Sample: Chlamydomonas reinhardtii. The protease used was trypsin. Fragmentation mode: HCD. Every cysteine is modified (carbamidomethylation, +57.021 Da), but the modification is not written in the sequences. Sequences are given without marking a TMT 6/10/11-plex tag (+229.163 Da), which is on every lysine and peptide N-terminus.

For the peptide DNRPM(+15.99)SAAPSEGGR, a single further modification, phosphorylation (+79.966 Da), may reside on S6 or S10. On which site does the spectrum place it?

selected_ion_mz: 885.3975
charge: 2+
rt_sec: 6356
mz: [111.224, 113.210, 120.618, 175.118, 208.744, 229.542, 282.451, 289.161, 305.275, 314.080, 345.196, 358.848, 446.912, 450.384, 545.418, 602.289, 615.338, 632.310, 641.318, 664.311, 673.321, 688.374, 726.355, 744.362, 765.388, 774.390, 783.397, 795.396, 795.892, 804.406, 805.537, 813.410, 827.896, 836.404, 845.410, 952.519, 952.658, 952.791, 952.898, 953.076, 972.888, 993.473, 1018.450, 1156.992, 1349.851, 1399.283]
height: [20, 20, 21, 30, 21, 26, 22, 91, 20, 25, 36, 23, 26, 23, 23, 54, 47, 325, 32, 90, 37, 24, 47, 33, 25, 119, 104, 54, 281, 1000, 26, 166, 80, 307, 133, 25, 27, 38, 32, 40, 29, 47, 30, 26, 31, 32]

Looking at y(6) at 602.289, y(7) at 673.321 and y(8) at 744.362, the match is with S6, not with S10. Site assignment: S6 (DNRPM(+15.99)S(+79.97)AAPSEGGR).

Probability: 99%
Ions assigned: 175.118 y(1); 289.161 y(3); 345.196 b(1); 602.289 y(6); 615.338 b(3); 664.311 y(13)-H3PO4^2; 673.321 y(7); 726.355 y(8)-H2O; 744.362 y(8); 836.404 p-H3PO4^2